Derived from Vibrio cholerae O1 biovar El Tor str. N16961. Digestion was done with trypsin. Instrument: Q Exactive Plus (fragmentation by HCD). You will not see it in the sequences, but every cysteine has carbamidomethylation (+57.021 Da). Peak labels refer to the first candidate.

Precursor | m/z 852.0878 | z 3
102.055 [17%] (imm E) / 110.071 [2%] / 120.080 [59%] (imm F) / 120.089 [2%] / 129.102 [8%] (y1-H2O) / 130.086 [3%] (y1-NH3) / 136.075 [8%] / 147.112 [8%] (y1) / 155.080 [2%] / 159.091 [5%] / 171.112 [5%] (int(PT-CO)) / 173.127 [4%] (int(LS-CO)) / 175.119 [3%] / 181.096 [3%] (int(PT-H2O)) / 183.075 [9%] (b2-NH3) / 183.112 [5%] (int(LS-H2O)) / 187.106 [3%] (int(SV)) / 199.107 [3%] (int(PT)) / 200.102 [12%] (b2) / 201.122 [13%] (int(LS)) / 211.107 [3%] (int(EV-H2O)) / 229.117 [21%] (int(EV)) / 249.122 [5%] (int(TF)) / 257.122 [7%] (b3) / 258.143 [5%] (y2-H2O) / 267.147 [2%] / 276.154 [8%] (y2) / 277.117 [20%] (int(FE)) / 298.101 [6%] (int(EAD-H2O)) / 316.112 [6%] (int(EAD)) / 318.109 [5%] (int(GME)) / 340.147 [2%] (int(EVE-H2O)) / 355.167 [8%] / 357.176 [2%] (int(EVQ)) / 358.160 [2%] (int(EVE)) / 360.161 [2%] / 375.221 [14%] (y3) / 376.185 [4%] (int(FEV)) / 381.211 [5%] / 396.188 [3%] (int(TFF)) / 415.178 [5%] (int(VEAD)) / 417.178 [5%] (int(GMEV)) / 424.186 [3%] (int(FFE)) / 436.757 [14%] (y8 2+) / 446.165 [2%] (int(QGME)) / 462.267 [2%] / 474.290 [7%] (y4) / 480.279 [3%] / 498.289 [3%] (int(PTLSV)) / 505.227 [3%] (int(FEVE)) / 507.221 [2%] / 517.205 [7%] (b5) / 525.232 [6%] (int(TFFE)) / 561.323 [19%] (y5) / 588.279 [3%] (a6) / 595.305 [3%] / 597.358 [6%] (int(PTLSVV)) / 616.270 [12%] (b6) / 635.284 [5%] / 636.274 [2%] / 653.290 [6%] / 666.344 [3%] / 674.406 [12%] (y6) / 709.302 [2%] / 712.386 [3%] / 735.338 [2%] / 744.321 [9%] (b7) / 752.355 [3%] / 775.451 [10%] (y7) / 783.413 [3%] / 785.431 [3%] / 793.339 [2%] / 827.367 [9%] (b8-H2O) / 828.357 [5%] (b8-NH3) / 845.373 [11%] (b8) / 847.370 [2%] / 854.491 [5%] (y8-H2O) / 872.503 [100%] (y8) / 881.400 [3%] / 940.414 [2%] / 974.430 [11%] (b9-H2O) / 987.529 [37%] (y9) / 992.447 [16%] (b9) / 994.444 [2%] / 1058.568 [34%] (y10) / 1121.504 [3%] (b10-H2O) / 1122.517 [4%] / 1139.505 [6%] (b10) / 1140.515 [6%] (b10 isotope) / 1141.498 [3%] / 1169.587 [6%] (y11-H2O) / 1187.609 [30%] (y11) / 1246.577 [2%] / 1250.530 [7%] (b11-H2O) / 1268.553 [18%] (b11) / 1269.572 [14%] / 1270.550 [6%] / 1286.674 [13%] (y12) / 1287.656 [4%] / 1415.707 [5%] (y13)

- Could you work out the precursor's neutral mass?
  Take the m/z, subtract 1.00728, multiply what remains by 3, and you get 2553.242 Da.

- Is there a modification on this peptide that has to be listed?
  No.

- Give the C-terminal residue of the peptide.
  Lysine (K).

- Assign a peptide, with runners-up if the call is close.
  AQGMEVQTFFEVEADPTLSVVEK 99%

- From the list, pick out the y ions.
  y1, y2, y3, y4, y5, y6, y7, y8, y9, y10, y11, y12 and y13.

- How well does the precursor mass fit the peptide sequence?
  The error is +4.2 ppm relative to the theoretical m/z of 852.0842.